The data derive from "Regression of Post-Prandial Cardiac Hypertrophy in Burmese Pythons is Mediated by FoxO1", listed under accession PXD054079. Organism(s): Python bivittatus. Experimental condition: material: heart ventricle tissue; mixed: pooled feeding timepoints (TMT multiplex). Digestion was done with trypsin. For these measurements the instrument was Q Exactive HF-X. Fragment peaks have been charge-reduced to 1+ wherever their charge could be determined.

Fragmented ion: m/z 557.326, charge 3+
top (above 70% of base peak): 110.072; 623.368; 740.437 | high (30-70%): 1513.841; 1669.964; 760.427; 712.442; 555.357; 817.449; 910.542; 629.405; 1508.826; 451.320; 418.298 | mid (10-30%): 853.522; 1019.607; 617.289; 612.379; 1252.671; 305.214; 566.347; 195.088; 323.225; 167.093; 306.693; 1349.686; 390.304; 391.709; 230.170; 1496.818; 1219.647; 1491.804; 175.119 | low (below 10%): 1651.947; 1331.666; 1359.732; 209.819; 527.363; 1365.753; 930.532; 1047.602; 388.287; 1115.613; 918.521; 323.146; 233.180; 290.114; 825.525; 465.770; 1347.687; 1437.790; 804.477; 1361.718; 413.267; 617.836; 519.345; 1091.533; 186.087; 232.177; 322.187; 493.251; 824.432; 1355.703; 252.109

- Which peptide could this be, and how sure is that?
  [TMTpro]-LHGQLGHGDK[TMTpro]
Match confidence: 99%

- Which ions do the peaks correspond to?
  451.32: y1 | 566.35: y2 | 623.37: y3 | 760.43: y4 | 817.45: y5 | 930.53: y6 | 465.77: y6^2 | 1115.61: y8 | 1252.67: y9 | 418.30: b1 | 555.36: b2 | 612.38: b3 | 306.69: b3^2 | 740.44: b4 | 853.52: b5 | 910.54: b6 | 1047.60: b7 | 1219.65: b9 | 617.84: y9-18^2 | 390.30: a1 | 527.36: a2 | 712.44: a4 | 825.53: a5 | 1019.61: a7 | 1669.96: precursor | 167.09: internal HG-28 | 186.09: internal GQ | 195.09: internal HG | 252.11: internal GHG | 323.15: internal HGQ | 110.07: imm(H) | 305.21: cleaved tag